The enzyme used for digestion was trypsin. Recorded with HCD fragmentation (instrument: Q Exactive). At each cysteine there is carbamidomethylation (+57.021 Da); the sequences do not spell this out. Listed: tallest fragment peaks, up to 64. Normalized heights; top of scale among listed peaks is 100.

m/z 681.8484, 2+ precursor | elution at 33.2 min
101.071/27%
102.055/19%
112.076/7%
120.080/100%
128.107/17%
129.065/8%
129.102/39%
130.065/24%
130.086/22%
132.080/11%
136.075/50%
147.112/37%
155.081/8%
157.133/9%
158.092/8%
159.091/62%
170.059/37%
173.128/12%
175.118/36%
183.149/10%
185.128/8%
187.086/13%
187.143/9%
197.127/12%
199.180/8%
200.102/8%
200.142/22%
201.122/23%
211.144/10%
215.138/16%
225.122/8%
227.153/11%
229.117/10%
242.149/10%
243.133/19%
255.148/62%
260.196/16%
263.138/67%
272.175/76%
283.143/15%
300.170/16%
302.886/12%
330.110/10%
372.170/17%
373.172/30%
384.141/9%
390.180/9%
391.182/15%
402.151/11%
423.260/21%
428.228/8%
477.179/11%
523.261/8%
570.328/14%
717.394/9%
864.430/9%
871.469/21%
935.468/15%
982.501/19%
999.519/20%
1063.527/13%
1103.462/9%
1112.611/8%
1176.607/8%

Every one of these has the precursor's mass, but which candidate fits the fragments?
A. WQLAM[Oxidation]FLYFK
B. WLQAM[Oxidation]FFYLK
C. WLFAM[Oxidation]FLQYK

The answer is B. The b and y ions that match come to 7 for A, 11 for B and 4 for C.

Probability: 99%
Explained peaks: {"imm(Q)": 101.071, "imm(F)": 120.080, "y1-H2O": 129.102, "y1-NH3": 130.086, "imm(Y)": 136.075, "y1": 147.112, "imm(W)": 159.091, "y2": 260.196, "a2": 272.175, "b2": 300.170, "y3": 423.260, "b3": 428.228, "y4": 570.328, "y5": 717.394, "y6": 864.430, "y7-CH4SO": 871.469, "y7": 935.468, "y8": 1063.527, "y9-CH4SO": 1112.611, "y9": 1176.607}